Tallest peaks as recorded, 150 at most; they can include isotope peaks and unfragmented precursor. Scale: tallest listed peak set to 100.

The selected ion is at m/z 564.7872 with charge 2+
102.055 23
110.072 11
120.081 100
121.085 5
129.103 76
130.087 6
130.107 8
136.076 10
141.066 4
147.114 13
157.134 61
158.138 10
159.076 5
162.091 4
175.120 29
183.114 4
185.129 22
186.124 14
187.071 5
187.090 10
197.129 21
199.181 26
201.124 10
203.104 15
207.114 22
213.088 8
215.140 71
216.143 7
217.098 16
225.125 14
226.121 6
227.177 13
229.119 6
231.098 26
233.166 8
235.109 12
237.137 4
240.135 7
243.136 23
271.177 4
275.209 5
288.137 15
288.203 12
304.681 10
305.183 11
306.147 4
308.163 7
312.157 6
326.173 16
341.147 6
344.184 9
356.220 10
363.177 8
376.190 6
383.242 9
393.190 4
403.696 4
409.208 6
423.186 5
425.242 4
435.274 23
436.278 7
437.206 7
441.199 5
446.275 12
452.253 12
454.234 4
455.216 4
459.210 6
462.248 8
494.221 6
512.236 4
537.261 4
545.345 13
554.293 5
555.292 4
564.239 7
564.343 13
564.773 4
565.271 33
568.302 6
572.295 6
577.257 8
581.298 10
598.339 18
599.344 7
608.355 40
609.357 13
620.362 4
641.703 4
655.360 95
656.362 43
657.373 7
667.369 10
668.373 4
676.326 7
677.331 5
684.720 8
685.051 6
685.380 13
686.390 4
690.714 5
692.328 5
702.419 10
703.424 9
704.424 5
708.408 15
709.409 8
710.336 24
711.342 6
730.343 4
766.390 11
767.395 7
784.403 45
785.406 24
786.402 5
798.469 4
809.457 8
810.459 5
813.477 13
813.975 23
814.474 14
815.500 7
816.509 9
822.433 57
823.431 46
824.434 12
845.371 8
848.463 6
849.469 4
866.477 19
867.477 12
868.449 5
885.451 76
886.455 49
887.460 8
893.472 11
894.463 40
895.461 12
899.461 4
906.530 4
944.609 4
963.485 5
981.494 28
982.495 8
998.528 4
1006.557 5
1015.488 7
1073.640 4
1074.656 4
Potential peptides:
* FSALEEFGTK: 99%
Modified residues: none | Monoisotopic mass: 1127.5499 Da | Mass error: +8.8 ppm | Matched intensity: 22% | Backbone bonds with an ion: 8 of 9 | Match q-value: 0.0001 | Taxon: Nitratidesulfovibrio vulgaris | Residues whose order the peaks leave open: G8-T9
Peak annotations: {"102.055": "immonium E", "120.081": "immonium F", "121.085": "immonium F 13C", "129.103": "y1-H2O+", "130.087": "y1-NH3+", "130.107": "y1-H2O+ 13C", "147.114": "y1+", "207.114": "a2+", "217.098": "b2-H2O+", "235.109": "b2+", "288.137": "b3-H2O+", "305.183": "y3+", "306.147": "b3+", "452.253": "y4+", "581.298": "y5+", "692.328": "y6-H2O+", "710.336": "y6+", "711.342": "y6+ 13C", "894.463": "y8+", "895.461": "y8+ 13C", "963.485": "y9-H2O+", "981.494": "y9+", "982.495": "y9+ 13C"}
Probable co-eluting peptide: GGFGTYVASIR (2+, m/z 564.30): y1+ 175.120, y2+ 288.203, y4+ 446.275, y5+ 545.345, y6+ 708.408, y7+ 809.457, y8+ 866.477

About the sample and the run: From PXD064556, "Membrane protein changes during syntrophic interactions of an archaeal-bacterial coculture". Species listed for the study: Nitratidesulfovibrio vulgaris str. Hildenborough and Methanococcus maripaludis S2. Sample conditions: material: whole cells; medium: CCMA medium, anaerobic, 37 °C; time: stationary phase. The proteins underwent trypsin digestion. How were the spectra acquired? On Orbitrap Exploris 480, using HCD.